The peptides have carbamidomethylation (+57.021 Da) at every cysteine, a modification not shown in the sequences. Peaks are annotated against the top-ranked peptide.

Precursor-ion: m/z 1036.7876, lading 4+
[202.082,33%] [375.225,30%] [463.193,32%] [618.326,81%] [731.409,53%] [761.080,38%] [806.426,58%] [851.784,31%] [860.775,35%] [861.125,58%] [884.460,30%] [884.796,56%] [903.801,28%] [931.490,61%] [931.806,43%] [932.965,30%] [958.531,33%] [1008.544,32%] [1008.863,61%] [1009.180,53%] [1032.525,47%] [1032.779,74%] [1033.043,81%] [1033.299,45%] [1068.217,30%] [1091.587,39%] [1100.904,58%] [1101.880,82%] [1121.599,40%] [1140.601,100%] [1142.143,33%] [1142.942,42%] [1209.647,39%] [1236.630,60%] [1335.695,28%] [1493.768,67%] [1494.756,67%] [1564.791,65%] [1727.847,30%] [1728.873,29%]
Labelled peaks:
- y3, 375.225
- y5, 618.326
- y6, 731.409
- y8, 958.531
- y9, 1121.599
- y10, 1236.630
- y11, 1335.695
- y13, 1493.768
- y14, 1564.791
- y15, 1727.847
- y16(2+), 932.965
- b2, 202.082
- b4, 463.193
- b21(2+), 1140.601
- b22(3+), 806.426
- b23(3+), 860.775
- b24(3+), 884.460
- b30(3+), 1100.904
- prec-NH3(4+), 1032.525
- b24(3+) M+1, 884.796
- prec-NH3(4+) M+1, 1032.779
Possible sequences:
1) SNNFQKPKPAKGKAEAHFSLVHYAGTVDYNIIGWLDK (strong)
Modified residues: none | Formula: C191H287N51O53 | Explained intensity: 54% | Backbone bonds with an ion: 14 of 36 | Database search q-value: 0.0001 | Organism: Mus musculus | Residues the ladder does not order: S1-N2, N3-F4, Q5-V21, G25-T26, G33-W34, L35-K37

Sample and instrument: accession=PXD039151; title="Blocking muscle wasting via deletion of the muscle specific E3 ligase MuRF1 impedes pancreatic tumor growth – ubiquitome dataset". Sample from Mus musculus. Recorded for this sample: material: tibialis anterior muscle (pooled); extract: diGly (K-ε-GG) ubiquitin remnant peptide enrichment. Digestion of the proteins employed trypsin. Data were collected with HCD fragmentation on Orbitrap Fusion Lumos.